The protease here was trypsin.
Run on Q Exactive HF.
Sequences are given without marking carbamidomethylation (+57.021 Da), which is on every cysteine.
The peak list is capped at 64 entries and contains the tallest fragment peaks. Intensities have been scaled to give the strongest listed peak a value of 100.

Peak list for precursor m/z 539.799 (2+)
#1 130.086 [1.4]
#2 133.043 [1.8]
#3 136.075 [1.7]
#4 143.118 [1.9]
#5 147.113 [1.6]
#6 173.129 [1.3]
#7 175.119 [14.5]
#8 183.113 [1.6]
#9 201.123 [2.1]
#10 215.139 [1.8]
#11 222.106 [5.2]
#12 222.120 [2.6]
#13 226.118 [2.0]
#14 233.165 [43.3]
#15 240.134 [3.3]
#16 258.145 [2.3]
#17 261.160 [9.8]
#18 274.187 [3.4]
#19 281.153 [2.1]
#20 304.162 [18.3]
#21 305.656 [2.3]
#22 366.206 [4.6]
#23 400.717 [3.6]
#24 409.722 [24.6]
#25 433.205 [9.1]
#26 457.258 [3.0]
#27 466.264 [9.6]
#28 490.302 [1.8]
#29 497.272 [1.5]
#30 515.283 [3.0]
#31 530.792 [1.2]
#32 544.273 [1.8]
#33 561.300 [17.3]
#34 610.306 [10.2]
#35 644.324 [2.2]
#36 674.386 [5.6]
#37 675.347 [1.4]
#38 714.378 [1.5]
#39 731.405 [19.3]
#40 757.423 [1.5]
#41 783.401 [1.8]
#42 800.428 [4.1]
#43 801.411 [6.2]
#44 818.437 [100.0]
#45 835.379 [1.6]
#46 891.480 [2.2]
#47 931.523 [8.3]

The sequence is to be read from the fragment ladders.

Precursor m/z = 539.799, charge = 2+, neutral mass = 1077.583 Da.

y series, C-terminal residue first, counted from water plus a proton (19.018):
y1 175.119: +156.101 = R
y2 304.162: +129.043 = E
y3 433.205: +129.043 = E
y4 561.300: +128.095 = K
y5 674.386: +113.086 = L/I
y6 731.405: +57.019 = G
y7 818.437: +87.032 = S
y8 931.523: +113.086 = L/I
Step from the last y ion to MH+: 147.07 = F

The peptide assignment is FLSGLKEER, for which the calculated mass is 1077.582 Da. Note that the steps do not separate L from I.

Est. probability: 0.99
Assignments: 173.129 is internal-LS-CO, 175.119 is y1, 183.113 is internal-LS-H2O, 201.123 is internal-LS, 233.165 is a2, 240.134 is internal-KE-H2O, 258.145 is internal-KE, 261.160 is b2, 281.153 is y4++, 304.162 is y2, 366.206 is y6++, 400.717 is y7-H2O++, 409.722 is y7++, 433.205 is y3, 457.258 is y8-H2O++, 466.264 is y8++, 530.792 is parent-H2O++, 544.273 is y4-NH3, 561.300 is y4, 674.386 is y5, 714.378 is y6-NH3, 731.405 is y6, 757.423 is b7-H2O, 800.428 is y7-H2O, 801.411 is y7-NH3, 818.437 is y7, 931.523 is y8